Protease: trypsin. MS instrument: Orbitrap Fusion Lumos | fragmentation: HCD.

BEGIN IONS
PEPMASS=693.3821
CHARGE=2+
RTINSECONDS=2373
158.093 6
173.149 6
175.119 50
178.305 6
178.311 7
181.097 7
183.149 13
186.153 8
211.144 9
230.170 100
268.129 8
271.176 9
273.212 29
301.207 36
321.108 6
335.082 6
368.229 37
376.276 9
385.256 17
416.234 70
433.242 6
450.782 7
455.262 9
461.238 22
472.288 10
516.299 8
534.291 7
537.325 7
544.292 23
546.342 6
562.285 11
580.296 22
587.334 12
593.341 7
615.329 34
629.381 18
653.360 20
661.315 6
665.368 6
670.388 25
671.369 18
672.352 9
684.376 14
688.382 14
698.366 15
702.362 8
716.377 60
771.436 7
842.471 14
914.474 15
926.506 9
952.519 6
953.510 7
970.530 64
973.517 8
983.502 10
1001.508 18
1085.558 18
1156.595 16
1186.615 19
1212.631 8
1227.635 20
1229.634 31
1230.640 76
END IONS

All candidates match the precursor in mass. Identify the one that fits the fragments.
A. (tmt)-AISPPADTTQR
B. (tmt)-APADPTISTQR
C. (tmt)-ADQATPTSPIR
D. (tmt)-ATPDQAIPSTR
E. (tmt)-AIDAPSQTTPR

(tmt)-ADQATPTSPIR, choice C. Count the b and y ions that match: 3 for A, 3 for B, 15 for C, 4 for D and 3 for E.

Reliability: 0.99
What each peak is: 158.093 y1-NH3, 175.119 y1, 183.149 int(PI-CO), 211.144 int(PI), 230.170 tag ion, 271.176 y2-NH3, 273.212 a1, 301.207 b1, 368.229 y3-NH3, 385.256 y3, 416.234 b2, 455.262 y4-NH3, 472.288 y4, 516.299 a3, 544.292 b3, 587.334 a4, 615.329 b4, 653.360 y6-NH3, 670.388 y6, 684.376 prec-H2O 2+, 688.382 a5, 698.366 b5-H2O, 716.377 b5, 771.436 y7, 842.471 y8, 914.474 b7, 952.519 y9-H2O, 953.510 y9-NH3, 970.530 y9, 973.517 a8, 983.502 b8-H2O, 1001.508 b8, 1085.558 y10